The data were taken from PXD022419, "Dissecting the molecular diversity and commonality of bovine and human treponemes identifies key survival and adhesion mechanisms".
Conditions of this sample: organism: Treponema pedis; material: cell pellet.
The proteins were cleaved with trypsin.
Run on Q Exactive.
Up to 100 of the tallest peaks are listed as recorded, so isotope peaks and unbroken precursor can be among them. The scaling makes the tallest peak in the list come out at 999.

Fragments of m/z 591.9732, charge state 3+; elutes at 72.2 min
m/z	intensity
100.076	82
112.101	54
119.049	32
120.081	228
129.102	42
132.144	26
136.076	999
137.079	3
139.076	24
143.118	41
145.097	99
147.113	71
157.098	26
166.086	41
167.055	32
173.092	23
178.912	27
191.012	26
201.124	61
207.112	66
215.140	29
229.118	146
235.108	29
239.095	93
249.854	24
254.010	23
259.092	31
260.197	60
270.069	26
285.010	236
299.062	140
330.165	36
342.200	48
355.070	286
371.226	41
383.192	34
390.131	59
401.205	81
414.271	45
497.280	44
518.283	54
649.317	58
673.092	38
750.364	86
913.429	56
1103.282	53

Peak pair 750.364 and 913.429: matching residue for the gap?
Difference 163.065, in line with tyrosine (Y) (residue mass 163.063).

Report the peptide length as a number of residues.
It contains 15 residues.

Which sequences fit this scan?
ATIDLIYAYTMEELK
Probability: 0.99

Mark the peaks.
- 129.102: y1-H2O+
- 136.076: immonium Y
- 137.079: immonium Y iso1
- 145.097: a2+
- 147.113: y1+
- 173.092: b2+
- 201.124: int ID-CO
- 207.112: int YA-CO
- 215.140: int TI
- 229.118: int ID
- 235.108: int YA
- 259.092: int EE
- 260.197: y2+
- 330.165: int TID
- 342.200: int IDL
- 371.226: y3-H2O+
- 383.192: b4-H2O+
- 390.131: int MEE
- 401.205: b4+
- 518.283: y4+
- 649.317: y5+
- 750.364: y6+
- 913.429: y7+

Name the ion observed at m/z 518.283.
Peak m/z 518.283 -> y4+: the last 4 residues (EELK), charge 1+.